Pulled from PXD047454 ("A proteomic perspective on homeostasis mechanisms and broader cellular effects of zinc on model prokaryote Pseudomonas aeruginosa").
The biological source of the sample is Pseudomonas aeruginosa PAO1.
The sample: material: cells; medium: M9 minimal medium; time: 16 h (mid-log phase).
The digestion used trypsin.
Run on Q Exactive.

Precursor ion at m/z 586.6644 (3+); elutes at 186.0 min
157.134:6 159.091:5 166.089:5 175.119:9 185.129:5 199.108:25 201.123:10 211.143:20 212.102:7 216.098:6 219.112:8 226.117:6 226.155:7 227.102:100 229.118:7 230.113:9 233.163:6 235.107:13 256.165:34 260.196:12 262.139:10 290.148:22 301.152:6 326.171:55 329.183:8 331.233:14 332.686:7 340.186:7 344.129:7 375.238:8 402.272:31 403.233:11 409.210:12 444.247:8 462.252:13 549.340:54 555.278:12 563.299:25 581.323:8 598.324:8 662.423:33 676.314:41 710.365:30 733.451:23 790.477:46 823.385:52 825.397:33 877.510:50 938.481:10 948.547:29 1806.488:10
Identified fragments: 260.20 y2+ | 331.23 y3+ | 402.27 y4+ | 549.34 y5+ | 662.42 y6+ | 733.45 y7+ | 790.48 y8+ | 877.51 y9+ | 948.55 y10+ | 256.17 b3+ | 581.32 b6+ | 216.10 ASG internal | 290.15 FAA internal | 301.15 TQA internal | 326.17 PEV internal | 329.18 VTQ internal | 340.19 LPE internal | 403.23 ALFA internal | 555.28 PEVTQ internal
Assignment: AALPEVTQASGALFAALK [secure, 99%]
Chemical formula: C80H132N20O24 | Intensity explained: 47% | Bond coverage: 11 of 17 | Source protein: Arginine biosynthesis bifunctional protein ArgJ (argJ, Q9HW04) | Residues whose order the peaks leave open: A1-L3, P4-V6, T7-Q8, L17-K18
Looks chimeric with: KPMDFGFLDFTSLDK (3+, m/z 587.62): 226.16 b2+ | 262.14 y2+ | 462.25 y4+ | 563.30 y5+ | 676.31 b6+ | 710.37 y6+ | 825.40 y7+ | 938.48 y8+